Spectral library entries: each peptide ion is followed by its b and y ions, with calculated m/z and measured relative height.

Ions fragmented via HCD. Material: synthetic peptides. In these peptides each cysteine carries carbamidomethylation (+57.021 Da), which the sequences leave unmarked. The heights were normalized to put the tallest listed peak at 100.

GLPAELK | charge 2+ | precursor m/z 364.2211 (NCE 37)
147.113 78 y1
171.113 18 b2
260.197 100 y2
268.166 1 b3
279.168 29 y5^2+
389.239 19 y3
460.277 77 y4
557.329 31 y5

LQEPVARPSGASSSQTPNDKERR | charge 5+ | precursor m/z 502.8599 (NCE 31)
166.114 2 y2^2+
175.119 9 y1
242.150 49 b2
294.682 15 y4^2+
305.498 7 y7^3+
331.220 8 y2
339.181 3 y8^3+
371.193 27 b3
409.217 5 y6^2+
410.878 4 y10^3+
439.888 3 y11^3+
457.744 100 y7^2+
460.263 2 y3
468.245 2 b4
468.899 2 y12^3+
489.772 2 b9^2+
508.268 71 y8^2+
518.283 7 b10^2+
553.801 9 b11^2+
572.297 36 y9^2+
572.947 2 y16^3+
588.358 5 y4
597.317 6 b12^2+
615.813 35 y10^2+
624.981 6 y17^3+
640.833 6 b13^2+
648.660 35 y18^3+
659.329 19 y11^2+
681.682 19 y19^3+
702.845 10 y12^2+
714.033 12 y20^3+
847.429 8 b17^2+
858.917 2 y16^2+

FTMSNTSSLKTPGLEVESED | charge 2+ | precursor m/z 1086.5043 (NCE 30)
134.045 10 y1
249.123 45 b2
263.087 17 y2
350.119 26 y3
467.196 15 b4
479.162 14 y4
581.239 14 b5
682.286 20 b6
797.893 15 b15^2+
974.431 100 y9
1075.479 19 y10
1097.530 11 b10
1198.577 72 b11
1203.574 24 y11
1403.690 15 y13
1465.736 16 b14
1490.722 17 y14
1591.770 17 y15
1594.778 12 b15